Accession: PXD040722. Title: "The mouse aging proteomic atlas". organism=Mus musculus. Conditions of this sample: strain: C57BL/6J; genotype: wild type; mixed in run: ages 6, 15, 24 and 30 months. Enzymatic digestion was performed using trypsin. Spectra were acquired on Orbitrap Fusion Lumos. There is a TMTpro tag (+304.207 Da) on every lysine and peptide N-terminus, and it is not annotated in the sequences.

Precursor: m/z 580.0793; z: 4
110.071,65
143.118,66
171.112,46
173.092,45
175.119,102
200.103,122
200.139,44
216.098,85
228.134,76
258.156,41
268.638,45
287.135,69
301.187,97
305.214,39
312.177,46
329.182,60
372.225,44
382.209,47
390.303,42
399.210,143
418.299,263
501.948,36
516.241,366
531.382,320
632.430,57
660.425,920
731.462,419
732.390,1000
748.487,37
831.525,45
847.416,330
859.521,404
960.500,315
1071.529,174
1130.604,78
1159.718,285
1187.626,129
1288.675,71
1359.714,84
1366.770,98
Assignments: 110.071 imm. H, 143.118 internal VA-CO, 171.112 internal VA, 173.092 internal AT, 175.119 y1, 200.103 internal AQ, 200.139 internal QV-CO, 216.098 internal TGG, 228.134 internal QV, 268.638 y4²⁺, 287.135 internal ATGG, 305.214 cleaved tag, 312.177 y2, 329.182 internal VATG, 390.303 a1, 399.210 y3, 418.299 b1, 531.382 b2, 632.430 a3, 660.425 b3, 731.462 b4, 732.390 y6, 831.525 a5, 847.416 y7, 859.521 b5, 960.500 y8, 1130.604 y10, 1187.626 y11, 1288.675 y12, 1359.714 y13
Best match: LLEAQVATGGIIDPVHSHR
P(correct): 99%
Calculated monoisotopic mass: 2316.2875 Da
Precursor mass error: +0.3 ppm
Bonds covered: 16 of 18
From protein: Plectin (Plec, Q9QXS1)
Residues: 3608-3626
Protein's organism: Mus musculus
Measured neutral mass: 2316.288 Da